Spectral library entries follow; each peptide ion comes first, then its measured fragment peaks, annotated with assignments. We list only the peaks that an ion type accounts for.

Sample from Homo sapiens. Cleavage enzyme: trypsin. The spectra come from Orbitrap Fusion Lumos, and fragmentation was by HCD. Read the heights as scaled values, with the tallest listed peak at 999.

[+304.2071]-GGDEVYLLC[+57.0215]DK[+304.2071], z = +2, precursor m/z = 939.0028
925.458 999 [b(6)];
1038.542 980 [b(7)];
451.320 974 [y(1)];
762.395 779 [b(5)];
726.378 706 [y(3)];
839.461 663 [y(4)];
663.327 610 [b(4)];
1115.608 581 [y(6)];
1151.625 579 [b(8)];
534.285 556 [b(3)];
1426.682 527 [b(10)];
952.545 477 [y(5)];
566.347 276 [y(2)];
305.214 258 [cleaved tag];
1343.718 219 [y(8)];
734.400 177 [a(5)];
1311.656 158 [b(9)];
1214.675 150 [y(7)];
897.463 143 [a(6)];
362.236 139 [b(1)];
1010.546 134 [a(7)];
929.998 112 [parent-H2O(2+)];
635.332 93 [a(4)];
1458.752 61 [y(9)];
1515.765 61 [y(10)];
419.258 53 [b(2)];
1123.630 47 [a(8)];
1325.705 45 [y(8)-H2O];
1283.663 41 [a(9)]
P(correct): 99%